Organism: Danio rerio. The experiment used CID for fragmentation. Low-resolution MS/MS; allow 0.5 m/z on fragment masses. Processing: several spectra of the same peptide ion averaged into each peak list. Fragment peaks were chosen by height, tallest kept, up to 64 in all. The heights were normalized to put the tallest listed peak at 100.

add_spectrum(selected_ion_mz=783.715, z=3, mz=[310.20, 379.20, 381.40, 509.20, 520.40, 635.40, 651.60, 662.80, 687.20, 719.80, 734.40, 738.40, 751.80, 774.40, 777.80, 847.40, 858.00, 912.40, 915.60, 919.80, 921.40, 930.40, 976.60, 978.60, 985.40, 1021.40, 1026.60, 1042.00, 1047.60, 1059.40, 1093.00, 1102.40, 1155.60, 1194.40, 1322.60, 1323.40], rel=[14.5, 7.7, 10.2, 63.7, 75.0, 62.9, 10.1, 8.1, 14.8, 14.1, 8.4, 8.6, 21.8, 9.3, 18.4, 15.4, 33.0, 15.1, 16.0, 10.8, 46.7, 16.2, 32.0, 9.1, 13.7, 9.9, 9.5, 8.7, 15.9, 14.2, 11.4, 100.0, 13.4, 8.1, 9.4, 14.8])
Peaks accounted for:
  310.20 y2
  381.40 b4
  509.20 b5
  520.40 y4
  635.40 y5
  662.80 b12^2
  687.20 y11^2
  719.80 b13^2
  734.40 b7
  751.80 y12^2
  777.80 precursor-18^3
  847.40 b8
  858.00 b15^2
  912.40 y15-17^2 or y15-18^2
  915.60 b16^2
  921.40 y15^2
  976.60 b9
  985.40 y16^2
  1026.60 y8
  1047.60 b10
  1093.00 b19-18^2
  1102.40 b19^2
  1155.60 y9
Candidate: APVLQPQLEAM[Oxidation]EDEFDPLYK (99%)
Formula: C106H161N23O35S; Calculated mass: 2348.1246 Da; Intensity explained: 82%; Stretches of unproven order: A1-L4, P6-Q7, E14-F15, P17-L18